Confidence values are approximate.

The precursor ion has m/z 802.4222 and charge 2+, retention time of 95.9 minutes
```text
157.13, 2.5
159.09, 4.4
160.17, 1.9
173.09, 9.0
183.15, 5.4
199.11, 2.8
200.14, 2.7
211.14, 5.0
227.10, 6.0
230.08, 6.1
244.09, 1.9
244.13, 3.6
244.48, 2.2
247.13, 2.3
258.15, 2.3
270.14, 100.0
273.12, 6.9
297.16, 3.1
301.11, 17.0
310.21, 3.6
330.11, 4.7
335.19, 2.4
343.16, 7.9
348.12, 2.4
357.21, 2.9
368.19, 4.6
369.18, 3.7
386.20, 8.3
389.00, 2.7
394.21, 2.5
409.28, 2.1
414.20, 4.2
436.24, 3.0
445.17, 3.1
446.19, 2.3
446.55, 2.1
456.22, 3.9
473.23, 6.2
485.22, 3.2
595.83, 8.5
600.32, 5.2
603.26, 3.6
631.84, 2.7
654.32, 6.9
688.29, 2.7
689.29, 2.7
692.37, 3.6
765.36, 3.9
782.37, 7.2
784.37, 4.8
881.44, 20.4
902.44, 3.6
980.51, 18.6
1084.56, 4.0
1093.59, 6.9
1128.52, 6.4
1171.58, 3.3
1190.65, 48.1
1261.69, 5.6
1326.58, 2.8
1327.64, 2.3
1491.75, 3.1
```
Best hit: IGGDAPIVVQSMTSTK
Match probability: 99%
Mods: none; Calculated monoisotopic mass: 1602.8287 Da; Precursor error: +0.7 ppm; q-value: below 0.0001; Precursor neutral mass: 1602.830 Da; Stretches of unproven order: I1-D4, S11-M12, S14-K16
Ions assigned:
200.14	a3
230.08	int. GGD
244.09	int. GDA
301.11	int. GGDA
310.21	int. PIV
335.19	y3
343.16	b4
386.20	a5
409.28	int. PIVV
414.20	b5
436.24	y4
595.83	y11²⁺
654.32	y6
782.37	y7
881.44	y8
980.51	y9
1093.59	y10
1190.65	y11
1261.69	y12

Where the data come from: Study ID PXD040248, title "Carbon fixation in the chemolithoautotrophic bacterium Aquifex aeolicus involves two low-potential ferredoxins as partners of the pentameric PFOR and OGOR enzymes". In terms of species, the sample is from Aquifex aeolicus. Recorded for this sample: strain: VF5; material: cells; medium: SME mineral medium with thiosulfate under H2/CO2; time: late exponential phase; extract: total protein extract (5% SDS), S-Trap digestion. Protein cleavage by trypsin. Fragmentation was carried out by HCD, with Q Exactive as the instrument.